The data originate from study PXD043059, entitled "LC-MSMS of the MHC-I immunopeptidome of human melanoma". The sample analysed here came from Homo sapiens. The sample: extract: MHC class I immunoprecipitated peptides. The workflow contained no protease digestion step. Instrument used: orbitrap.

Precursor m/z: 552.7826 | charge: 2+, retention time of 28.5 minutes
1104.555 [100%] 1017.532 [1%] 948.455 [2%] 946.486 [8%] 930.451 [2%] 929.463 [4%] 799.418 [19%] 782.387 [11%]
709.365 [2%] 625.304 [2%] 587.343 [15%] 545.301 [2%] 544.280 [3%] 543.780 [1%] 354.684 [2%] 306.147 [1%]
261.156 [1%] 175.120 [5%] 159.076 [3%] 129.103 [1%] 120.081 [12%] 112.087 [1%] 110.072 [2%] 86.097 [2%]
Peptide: SAFPDNAARR
Posterior probability: 0.99
Cleavages seen: 5 of 9; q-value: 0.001; Species: Homo sapiens
Identified fragments: 112.09 is imm. R-NH3; 120.08 is imm. F; 159.08 is b2; 175.12 is y1; 306.15 is b3; 543.78 is p-H2O^2+; 544.28 is p-NH3^2+; 587.34 is y5; 782.39 is y7-NH3; 799.42 is y7; 929.46 is y8-NH3; 930.45 is b9; 946.49 is y8; 1017.53 is y9; 1104.56 is p